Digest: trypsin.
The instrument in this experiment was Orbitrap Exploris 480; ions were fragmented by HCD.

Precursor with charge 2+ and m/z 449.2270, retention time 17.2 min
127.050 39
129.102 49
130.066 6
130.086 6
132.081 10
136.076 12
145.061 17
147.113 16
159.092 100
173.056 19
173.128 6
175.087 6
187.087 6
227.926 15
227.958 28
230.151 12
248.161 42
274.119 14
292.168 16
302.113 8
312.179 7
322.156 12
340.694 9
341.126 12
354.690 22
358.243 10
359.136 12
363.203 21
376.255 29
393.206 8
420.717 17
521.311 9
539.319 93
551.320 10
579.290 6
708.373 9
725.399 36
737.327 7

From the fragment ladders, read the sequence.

Precursor neutral mass is 896.439 Da (m/z 449.2270, charge state 2+).

Reading the y ions from the C-terminus, with water plus a proton (19.018) as the start:
y1 147.113: +128.095 = K
y2 248.161: +101.048 = T
y3 376.255: +128.094 = K
y4 539.319: +163.064 = Y
y5 725.399: +186.080 = W
Mass difference, last y ion to MH+: 172.05 = a mass that would fit D + G

b series, N-terminal end first, starting from the mass of a proton (1.007):
b2 173.056: +172.049 = a mass that would fit D + G
b3 359.136: +186.080 = W

Combined: [172.049]WYKTK. These steps give only the mass of each gap.

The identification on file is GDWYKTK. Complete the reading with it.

172.049: GD, 172.048 by calculation
Its calculated mass is 896.439 Da, and the precursor gives 896.439.

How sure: 99%
Explained peaks:
159.09: W immonium
539.32: y4
129.10: y1-H2O
248.16: y2
725.40: y5
376.26: y3
354.69: y5-NH3 2+
363.20: y5 2+
173.06: b2
145.06: a2
420.72: y6 2+
292.17: int YK
147.11: y1
274.12: int DW-CO
341.13: b3-H2O
230.15: y2-H2O
359.14: b3
136.08: Y immonium
358.24: y3-H2O
521.31: y4-H2O
708.37: y5-NH3
302.11: int DW
579.29: int WYKT
130.09: y1-NH3